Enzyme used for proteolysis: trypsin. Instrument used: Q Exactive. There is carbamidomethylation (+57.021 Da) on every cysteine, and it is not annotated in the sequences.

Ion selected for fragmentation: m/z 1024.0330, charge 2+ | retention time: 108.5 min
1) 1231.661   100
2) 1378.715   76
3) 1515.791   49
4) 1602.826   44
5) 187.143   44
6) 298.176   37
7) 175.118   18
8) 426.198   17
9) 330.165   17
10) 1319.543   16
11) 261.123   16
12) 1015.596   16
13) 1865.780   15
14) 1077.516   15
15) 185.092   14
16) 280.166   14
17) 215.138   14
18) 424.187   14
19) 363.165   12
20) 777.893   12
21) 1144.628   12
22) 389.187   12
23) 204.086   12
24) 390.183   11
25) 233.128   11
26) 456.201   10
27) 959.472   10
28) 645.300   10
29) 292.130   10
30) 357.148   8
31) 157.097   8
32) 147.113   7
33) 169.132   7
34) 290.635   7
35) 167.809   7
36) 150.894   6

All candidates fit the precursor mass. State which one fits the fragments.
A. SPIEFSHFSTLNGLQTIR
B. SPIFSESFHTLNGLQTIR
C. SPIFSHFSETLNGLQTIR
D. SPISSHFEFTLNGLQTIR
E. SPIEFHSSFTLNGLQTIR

Option C, SPIFSHFSETLNGLQTIR.

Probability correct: 99%
Fragment matches: y11 1231.661, y12 1378.715, y13 1515.791, y14 1602.826, int TL-CO 187.143, b3 298.176, y1 175.118, y9 1015.596, b2 185.092, b3-H2O 280.166, int TL 215.138, y10 1144.628, a2 157.097